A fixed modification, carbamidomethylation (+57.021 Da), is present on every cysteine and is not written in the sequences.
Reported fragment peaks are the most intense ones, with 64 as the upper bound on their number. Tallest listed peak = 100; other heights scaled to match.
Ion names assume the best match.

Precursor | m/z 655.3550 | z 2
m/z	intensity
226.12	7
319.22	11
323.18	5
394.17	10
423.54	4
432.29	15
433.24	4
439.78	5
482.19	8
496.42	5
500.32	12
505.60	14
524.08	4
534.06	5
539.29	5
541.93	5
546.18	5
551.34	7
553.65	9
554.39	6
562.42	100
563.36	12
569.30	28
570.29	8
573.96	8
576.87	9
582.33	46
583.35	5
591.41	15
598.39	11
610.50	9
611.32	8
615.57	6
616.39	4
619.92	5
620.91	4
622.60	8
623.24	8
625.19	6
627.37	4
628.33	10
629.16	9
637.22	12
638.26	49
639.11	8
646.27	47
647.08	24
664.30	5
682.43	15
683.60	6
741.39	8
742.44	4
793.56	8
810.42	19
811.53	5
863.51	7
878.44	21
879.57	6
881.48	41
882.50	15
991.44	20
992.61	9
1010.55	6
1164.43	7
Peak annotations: 319.22 -> y3; 432.29 -> y4; 569.30 -> y5; 682.43 -> y6; 810.42 -> y7; 881.48 -> y8; 505.60 -> y9++; 562.42 -> y10++; 619.92 -> y11++; 500.32 -> b5; 628.33 -> b6; 741.39 -> b7; 878.44 -> b8; 582.33 -> b11++; 551.34 -> y5-H2O; 664.30 -> y6-H2O; 863.51 -> y8-H2O; 482.19 -> b5-H2O; 646.27 -> p-H2O++; 433.24 -> y4 13C; 570.29 -> y5 13C; 683.60 -> y6 13C; 742.44 -> b7 13C; 811.53 -> y7 13C; 879.57 -> b8 13C; 882.50 -> y8 13C
Best hit: ADNKAQLHIGDK
Reliability: 99%
Chemical formula: C55H92N18O19; Matched intensity: 58%; Order taken from the database: G10-D11

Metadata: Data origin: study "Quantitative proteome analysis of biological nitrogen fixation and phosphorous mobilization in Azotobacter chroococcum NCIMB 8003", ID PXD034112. Cleaved with trypsin. The fragmentation method was CID, and the measurements were made on Orbitrap Fusion. Fragment masses are of low resolution, good to about 0.5 m/z.